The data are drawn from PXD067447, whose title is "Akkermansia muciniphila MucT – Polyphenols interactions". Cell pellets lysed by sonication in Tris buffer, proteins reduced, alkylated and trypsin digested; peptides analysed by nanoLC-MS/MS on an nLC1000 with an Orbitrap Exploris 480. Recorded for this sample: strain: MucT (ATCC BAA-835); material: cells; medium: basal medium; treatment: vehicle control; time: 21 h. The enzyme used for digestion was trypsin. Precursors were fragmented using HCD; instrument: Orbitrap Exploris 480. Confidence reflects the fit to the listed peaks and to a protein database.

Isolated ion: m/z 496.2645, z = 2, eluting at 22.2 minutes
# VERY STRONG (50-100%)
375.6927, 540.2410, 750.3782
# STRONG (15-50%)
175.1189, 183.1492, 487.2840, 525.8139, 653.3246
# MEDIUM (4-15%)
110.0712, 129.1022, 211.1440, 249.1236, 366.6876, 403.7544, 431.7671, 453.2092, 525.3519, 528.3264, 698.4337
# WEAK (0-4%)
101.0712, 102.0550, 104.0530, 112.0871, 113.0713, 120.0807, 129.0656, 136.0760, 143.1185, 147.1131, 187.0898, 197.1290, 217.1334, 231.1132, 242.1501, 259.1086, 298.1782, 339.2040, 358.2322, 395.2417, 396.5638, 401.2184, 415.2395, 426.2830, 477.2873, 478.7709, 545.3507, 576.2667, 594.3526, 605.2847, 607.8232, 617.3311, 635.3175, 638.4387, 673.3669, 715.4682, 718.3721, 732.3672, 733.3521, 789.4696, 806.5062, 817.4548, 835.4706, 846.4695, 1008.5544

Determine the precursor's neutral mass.
Neutral mass = 2 × (m/z − 1.00728) = 990.514 Da.

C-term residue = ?
Arginine, R.

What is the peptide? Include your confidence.
AGIPLSYDR
Conf.: high

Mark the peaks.
- a2, 101.0712
- immonium R-NH3, 112.0871
- b2, 129.0656
- immonium Y, 136.0760
- y1, 175.1189
- internal IP-CO, 183.1492
- internal IP, 211.1440
- b3, 242.1501
- internal PLS, 298.1782
- b4, 339.2040
- y6-H2O 2+, 366.6876
- y6 2+, 375.6927
- y3, 453.2092
- y4, 540.2410
- internal PLSYD, 576.2667
- y5-H2O, 635.3175
- y5, 653.3246
- y6-H2O, 732.3672
- y6-NH3, 733.3521
- y6, 750.3782
Apparently also in the isolation window: ARVVVLLEEKKLTEEAR [z=4] - b4 426.2830, b5 525.3519, y5 605.2847, b6 638.4387, y6 718.3721, y7 846.4695